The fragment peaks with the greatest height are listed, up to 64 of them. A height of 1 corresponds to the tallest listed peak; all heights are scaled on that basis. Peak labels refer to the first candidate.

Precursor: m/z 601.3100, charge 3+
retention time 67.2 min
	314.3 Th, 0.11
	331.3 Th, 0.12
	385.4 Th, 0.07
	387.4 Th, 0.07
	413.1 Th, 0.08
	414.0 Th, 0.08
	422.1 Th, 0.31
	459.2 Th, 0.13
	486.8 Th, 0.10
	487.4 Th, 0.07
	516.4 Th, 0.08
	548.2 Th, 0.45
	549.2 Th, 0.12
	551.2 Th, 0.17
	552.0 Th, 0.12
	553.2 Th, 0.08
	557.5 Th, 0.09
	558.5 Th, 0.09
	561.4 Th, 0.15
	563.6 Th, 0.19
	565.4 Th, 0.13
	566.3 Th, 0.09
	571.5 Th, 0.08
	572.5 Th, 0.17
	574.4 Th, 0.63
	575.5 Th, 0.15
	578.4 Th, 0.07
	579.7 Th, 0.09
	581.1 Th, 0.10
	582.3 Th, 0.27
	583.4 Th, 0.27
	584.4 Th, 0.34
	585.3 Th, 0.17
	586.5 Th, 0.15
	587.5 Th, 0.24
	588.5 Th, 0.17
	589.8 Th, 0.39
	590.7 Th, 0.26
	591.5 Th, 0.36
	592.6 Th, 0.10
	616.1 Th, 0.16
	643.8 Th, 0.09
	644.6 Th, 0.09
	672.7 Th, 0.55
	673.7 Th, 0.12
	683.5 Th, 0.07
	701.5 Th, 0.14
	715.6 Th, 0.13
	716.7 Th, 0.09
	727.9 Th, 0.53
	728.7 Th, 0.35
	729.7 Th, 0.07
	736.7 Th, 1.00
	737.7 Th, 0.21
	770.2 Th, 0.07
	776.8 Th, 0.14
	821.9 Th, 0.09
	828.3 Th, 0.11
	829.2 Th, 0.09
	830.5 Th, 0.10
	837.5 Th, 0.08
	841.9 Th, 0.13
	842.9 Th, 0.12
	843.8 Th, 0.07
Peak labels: [(516.4, "y4"), (587.5, "y5"), (715.6, "y6"), (616.1, "y10++"), (672.7, "y11++"), (736.7, "y12++"), (821.9, "y13++"), (548.2, "y13+++"), (331.3, "b2"), (572.5, "b4"), (701.5, "b5"), (830.5, "b6"), (385.4, "y3-H2O"), (314.3, "b2-NH3"), (683.5, "b5-H2O")]
Best match: C(cam)K(ac)QLEEEQQALQKK
How sure: probable, 90%
Next best: none in contention
Mods: carbamidomethylation on C1 and acetylation on K2
Precursor error: +2.3 ppm
Matched intensity: 30%
Bonds covered: 9 of 13
From protein: Tropomyosin beta chain (TPM2, P07951)
Position in protein: 36-49
Organism: Homo sapiens
Observed mass: 1800.908 Da
Residues whose order the peaks leave open: E7-Q8, L11-K14

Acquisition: Organism(s): Homo sapiens. Sample details: material: carotid atherosclerotic plaque tissue; clinical group: carotid atherosclerosis; method: SDS-PAGE in-gel tryptic digest, label-free LC-MS/MS; fraction: gel band 14. Digest: trypsin. Fragmentation: CID. Fragment m/z values are accurate only to about 0.5.